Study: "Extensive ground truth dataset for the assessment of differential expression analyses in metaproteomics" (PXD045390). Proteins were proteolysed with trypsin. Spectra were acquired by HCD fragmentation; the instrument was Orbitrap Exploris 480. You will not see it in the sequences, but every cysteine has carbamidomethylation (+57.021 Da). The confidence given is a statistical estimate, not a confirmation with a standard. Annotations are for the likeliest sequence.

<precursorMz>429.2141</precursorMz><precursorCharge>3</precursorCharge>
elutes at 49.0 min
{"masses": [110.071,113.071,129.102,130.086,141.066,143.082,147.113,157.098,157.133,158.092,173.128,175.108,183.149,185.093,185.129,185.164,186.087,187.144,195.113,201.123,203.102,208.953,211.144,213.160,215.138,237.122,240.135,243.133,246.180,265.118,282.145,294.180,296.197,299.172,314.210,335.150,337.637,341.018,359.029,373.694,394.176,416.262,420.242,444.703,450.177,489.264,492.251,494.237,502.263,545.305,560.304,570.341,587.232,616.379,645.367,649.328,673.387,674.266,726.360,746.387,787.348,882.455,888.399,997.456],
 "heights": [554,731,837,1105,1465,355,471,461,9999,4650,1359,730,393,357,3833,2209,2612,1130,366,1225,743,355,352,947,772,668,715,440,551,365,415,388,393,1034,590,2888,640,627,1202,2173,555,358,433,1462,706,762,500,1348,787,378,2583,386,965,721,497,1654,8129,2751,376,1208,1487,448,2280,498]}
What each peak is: 158.092: a2+; 335.150: y2+; 674.266: y5+; 186.087: b2+; 888.399: y7+; 787.348: y6+; 444.703: y7++; 494.237: y8++; 299.172: b3+; 587.232: y4+; 450.177: y3+; 337.637: y5++; 314.210: internal LVT; 394.176: y6++; 110.071: Imm-H; 282.145: b3-NH3+; 296.197: internal LVT-H2O
Top candidate: NALVTLSHDCR
How sure: 0.99
Mass error: -3.1 ppm; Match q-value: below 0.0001; Observed mass: 1284.620 Da